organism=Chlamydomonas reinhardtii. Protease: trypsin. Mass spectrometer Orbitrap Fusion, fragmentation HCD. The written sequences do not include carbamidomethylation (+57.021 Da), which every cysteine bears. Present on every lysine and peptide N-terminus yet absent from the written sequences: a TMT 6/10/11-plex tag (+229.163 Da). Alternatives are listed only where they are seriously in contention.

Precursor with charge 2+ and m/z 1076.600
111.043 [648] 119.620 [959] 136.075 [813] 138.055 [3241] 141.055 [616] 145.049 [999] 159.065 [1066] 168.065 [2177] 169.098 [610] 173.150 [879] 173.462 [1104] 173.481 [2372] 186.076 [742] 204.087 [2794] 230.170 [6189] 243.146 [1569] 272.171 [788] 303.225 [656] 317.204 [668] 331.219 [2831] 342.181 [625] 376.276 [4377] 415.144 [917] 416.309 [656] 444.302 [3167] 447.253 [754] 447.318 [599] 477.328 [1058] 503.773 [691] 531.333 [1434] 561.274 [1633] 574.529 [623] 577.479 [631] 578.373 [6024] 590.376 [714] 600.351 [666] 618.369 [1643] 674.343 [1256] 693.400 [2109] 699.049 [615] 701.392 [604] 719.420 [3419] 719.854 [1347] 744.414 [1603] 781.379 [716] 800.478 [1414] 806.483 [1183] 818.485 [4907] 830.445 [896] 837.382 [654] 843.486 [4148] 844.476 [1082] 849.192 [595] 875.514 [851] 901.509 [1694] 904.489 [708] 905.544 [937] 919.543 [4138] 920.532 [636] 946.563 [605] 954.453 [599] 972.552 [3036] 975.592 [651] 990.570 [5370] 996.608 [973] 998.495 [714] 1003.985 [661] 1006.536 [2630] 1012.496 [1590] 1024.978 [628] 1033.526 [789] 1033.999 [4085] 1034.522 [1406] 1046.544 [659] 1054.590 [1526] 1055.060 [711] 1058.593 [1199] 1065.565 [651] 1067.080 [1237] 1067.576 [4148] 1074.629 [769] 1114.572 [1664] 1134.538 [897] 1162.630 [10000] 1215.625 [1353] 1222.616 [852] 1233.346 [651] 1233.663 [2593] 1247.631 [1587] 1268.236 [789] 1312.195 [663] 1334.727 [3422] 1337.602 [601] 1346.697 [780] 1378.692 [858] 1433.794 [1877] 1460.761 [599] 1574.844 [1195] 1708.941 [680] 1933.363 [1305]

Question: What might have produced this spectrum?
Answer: TISSTVTAPCVLDTTK (firm, 99%)

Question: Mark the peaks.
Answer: internal-AP at 169.10; tag ion at 230.17; a1 at 303.23; b1 at 331.22; y1 at 376.28; a2 at 416.31; b2 at 444.30; y2 at 477.33; b3 at 531.33; y3 at 578.37; a4 at 590.38; b4-H2O at 600.35; b4 at 618.37; y4 at 693.40; b5-H2O at 701.39; b5 at 719.42; b6-H2O at 800.48; y5 at 806.48; b6 at 818.49; b7-H2O at 901.51; y6 at 905.54; b7 at 919.54; b8-H2O at 972.55; b8 at 990.57; y7 at 1065.57; prec-H2O(2+) at 1067.58; y8 at 1162.63; y9 at 1233.66; b10 at 1247.63; y10 at 1334.73; b11 at 1346.70; y11 at 1433.79; b13 at 1574.84

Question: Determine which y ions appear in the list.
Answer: y1, y2, y3, y4, y5, y6, y7, y8, y9, y10 and y11.

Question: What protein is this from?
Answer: Uncharacterized protein (CHLRE_09g392867v5, A0A2K3DCH9), residues 3141 to 3156; number of other genes with the same peptide: 1.